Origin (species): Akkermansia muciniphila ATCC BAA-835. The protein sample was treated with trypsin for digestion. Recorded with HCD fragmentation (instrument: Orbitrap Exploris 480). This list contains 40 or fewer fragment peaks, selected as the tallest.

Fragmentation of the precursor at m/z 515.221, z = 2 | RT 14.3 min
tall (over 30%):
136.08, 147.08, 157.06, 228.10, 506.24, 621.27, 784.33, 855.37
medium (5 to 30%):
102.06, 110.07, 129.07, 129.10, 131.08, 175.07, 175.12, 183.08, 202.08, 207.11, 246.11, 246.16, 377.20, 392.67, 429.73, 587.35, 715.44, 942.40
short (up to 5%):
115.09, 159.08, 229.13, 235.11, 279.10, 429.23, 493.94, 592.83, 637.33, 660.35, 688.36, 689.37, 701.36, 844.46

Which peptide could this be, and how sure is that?
SSAYDEMAR [almost certain, 99%]

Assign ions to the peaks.
102.06 imm(E), 131.08 int(SA-CO), 136.08 imm(Y), 147.08 a2, 157.06 b2-H2O, 159.08 int(SA), 175.07 b2, 175.12 y1, 207.11 int(AY-CO), 228.10 b3-H2O, 229.13 y2-NH3, 235.11 int(AY), 246.11 b3, 246.16 y2, 279.10 int(YD), 377.20 y3, 392.67 y6++, 506.24 y4, 621.27 y5, 784.33 y6, 855.37 y7, 942.40 y8

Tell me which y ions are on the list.
y1, y2, y3, y4, y5, y6, y7 and y8.